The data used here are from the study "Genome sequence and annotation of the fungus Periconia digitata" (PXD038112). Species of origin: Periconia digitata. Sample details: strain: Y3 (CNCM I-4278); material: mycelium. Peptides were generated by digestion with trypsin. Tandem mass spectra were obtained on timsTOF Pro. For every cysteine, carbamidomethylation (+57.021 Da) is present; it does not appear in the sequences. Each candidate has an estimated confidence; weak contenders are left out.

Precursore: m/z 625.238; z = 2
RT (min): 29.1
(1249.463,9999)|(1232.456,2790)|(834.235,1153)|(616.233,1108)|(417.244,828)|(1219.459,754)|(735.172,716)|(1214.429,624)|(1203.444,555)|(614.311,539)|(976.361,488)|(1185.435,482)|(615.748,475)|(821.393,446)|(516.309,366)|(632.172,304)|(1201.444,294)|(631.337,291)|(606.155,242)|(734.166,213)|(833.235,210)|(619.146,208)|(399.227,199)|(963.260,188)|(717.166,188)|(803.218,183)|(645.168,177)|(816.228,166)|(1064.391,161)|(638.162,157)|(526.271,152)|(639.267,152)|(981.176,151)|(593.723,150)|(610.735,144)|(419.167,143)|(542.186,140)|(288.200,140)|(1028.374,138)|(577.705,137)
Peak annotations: 288.200 (y2+) | 417.244 (y3+) | 516.309 (y4+) | 631.337 (y5+) | 976.361 (y7+) | 619.146 (b4+) | 734.166 (b5+) | 833.235 (b6+) | 614.311 (y5-NH3+) | 419.167 (b3-H2O+) | 616.233 (precursor-H2O++) | 1249.463 (precursor+)
Candidate sequences:
1. WSYEDVEIR + an iron(III) ion in place of three protons (+52.911 Da) (site open) (confidence 0.90)
Protein: Small ribosomal subunit protein uS7 domain-containing protein (PDIGIT_LOCUS9703, A0A9W4UJR7)
Protein's organism: Periconia digitata